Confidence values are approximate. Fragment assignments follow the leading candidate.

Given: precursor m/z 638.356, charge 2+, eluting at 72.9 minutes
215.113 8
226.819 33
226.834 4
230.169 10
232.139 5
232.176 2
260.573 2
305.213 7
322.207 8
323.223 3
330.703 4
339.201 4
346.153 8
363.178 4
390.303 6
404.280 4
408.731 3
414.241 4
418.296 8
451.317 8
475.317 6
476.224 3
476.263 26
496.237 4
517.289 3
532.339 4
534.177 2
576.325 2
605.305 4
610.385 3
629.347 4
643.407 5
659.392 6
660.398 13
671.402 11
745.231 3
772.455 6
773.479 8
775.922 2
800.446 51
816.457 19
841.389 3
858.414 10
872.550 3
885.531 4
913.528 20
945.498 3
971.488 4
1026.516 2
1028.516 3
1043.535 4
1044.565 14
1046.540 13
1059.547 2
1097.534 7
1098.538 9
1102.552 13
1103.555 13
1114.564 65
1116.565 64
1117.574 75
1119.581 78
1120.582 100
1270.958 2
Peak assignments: y(2)-NH3 (215.113), y(2) (232.139), whole tag (305.213), y(3)-NH3 (346.153), y(3) (363.178), a(1) (390.303), b(1) (418.296), y(4) (476.263), y(5) (605.305), parent-H2O^2 (629.347), a(4) (643.407), b(4) (671.402), b(5) (800.446), y(8)-NH3 (841.389), y(8) (858.414), a(6) (885.531), b(6) (913.528), b(7) (1044.565)
Leading candidate: (tmtpro)-LN(-nh3)GVELMGR
Posterior probability: 0.35
Other possibilities: none of these (prob. 0.65)
Observed mass: 1274.697 Da

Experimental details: The peptides come from proteins digested with trypsin. Acquired on Orbitrap Fusion Lumos.